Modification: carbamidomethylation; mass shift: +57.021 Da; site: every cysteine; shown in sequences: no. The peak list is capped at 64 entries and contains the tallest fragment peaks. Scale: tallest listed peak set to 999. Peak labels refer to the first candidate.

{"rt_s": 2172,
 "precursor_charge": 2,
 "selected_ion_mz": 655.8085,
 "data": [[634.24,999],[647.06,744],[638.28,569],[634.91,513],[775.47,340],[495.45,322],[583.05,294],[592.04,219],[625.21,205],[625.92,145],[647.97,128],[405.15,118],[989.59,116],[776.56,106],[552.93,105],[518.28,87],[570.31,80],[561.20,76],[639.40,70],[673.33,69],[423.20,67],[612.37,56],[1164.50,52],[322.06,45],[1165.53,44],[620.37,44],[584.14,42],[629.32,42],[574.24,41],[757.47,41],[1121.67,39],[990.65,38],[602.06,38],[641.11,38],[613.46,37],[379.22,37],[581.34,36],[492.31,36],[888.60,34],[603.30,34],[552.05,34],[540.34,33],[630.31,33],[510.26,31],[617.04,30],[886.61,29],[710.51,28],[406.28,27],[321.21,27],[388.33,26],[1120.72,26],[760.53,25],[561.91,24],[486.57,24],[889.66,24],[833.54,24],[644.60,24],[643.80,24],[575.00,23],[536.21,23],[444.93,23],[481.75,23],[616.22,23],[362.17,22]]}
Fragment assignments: y4 (581.34), y5 +G (638.28), y6 +H (775.47), y7 +I (888.60), y8 +T (989.59), y8^2 (495.45), y9^2 +D (552.93), b2 +[Carbamyl]-YD (322.06), b3 +T (423.20), b4 +I (536.21), b5 +H (673.33), b9 (1164.50), b9^2 (583.05), y5-H2O (620.37), y6-H2O (757.47), b3-H2O (405.15), b4-H2O (518.28), precursor-H2O^2 (647.06), b3-H2O 13C (406.28), y5 13C (639.40), y6 13C (776.56), y7 13C (889.66), y8 13C (990.65), b9 13C (1165.53)
Peptide: [Carbamyl]-YDTIHGRYDK (0.90)
Formula: C57H83N17O19 | Theoretical neutral mass: 1309.6051 Da | Bond coverage: 7 of 9 | From protein: Glyceraldehyde-3-phosphate dehydrogenase 2 (gapB, O34425) | Taxon: Bacillus subtilis | Observed mass: 1309.602 Da

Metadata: Sample source (organism): Bacillus subtilis subsp. subtilis str. 168. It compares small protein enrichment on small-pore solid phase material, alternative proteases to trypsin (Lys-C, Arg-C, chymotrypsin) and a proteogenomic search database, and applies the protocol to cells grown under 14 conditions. Recorded for this sample: strain: 168 trp+; material: cells; extract: Lys-C digest; method: LTQ Orbitrap Elite, CID. The digestion used trypsin. Frag. method: CID. Fragment tolerance: 0.5 m/z.